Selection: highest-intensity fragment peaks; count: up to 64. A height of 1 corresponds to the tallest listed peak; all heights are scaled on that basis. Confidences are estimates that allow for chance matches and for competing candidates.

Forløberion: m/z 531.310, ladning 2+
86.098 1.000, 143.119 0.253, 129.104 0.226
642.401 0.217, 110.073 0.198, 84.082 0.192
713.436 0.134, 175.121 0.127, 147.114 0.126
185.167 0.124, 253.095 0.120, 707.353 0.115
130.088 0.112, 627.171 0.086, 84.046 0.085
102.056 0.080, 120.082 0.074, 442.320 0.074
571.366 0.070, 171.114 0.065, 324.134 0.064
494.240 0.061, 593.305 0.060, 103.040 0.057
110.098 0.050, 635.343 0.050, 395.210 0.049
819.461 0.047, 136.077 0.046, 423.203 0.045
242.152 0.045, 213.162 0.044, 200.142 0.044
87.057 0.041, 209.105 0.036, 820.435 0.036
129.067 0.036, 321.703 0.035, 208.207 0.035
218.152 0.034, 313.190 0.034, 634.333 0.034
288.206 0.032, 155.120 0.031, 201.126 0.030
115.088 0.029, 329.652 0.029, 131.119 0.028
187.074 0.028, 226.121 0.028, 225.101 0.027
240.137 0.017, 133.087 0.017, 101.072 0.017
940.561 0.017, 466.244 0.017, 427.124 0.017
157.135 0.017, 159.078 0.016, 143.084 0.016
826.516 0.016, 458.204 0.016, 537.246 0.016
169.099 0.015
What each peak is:
84.08 imm. K-NH3
86.10 imm. L/I
87.06 imm. N
129.10 y1-H2O
130.09 y1-NH3
147.11 y1
593.31 y4
707.35 y5
820.44 y6
Putative peptide: KILNWM(+15.99)LK
Probability: 85%
Alternatives: KILNW(+15.99)MLK (confidence 10%)
Localization is not certain.
Modified residues: oxidation on M6 | Formula: C50H84N12O11S | Monoisotopic mass: 1060.6103 Da | Backbone bonds with an ion: 4 of 7 | Neutral mass: 1060.605 Da | Order not shown by the fragments: K1-I2, W5-L7

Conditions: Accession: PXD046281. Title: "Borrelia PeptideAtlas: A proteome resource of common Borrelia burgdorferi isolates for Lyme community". The sample derives from Borreliella burgdorferi. The sample: strain: B31; time: stationary phase; method: Q Exactive.